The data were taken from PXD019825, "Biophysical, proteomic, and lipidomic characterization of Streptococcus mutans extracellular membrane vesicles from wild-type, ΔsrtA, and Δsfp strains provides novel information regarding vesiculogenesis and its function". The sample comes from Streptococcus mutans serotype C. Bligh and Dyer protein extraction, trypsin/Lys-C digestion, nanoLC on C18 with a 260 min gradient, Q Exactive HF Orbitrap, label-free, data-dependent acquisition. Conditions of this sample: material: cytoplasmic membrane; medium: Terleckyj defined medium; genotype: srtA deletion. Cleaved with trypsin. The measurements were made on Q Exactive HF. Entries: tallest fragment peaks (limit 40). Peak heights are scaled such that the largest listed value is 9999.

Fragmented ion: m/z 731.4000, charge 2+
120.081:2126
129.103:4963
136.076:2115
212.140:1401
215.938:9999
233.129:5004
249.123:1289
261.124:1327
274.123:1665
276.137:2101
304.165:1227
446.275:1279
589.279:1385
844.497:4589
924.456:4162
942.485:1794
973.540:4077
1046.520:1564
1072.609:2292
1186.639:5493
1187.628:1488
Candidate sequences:
#1 M[Oxidation]KNVEWVIGTLR [0.90]
Modifications: oxidation on M1 | Formula: C65H108N18O18S | Monoisotopic mass: 1460.7810 Da | Share of listed intensity explained: 35% | Cleavages seen: 5 of 11 | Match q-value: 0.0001 | Order taken from the database: M1-K2, W6-I8, G9-R12
Peak labels: 212.140 = b2-64, 276.137 = b2, 446.275 = y4, 844.497 = y7, 973.540 = y8, 1072.609 = y9, 1186.639 = y10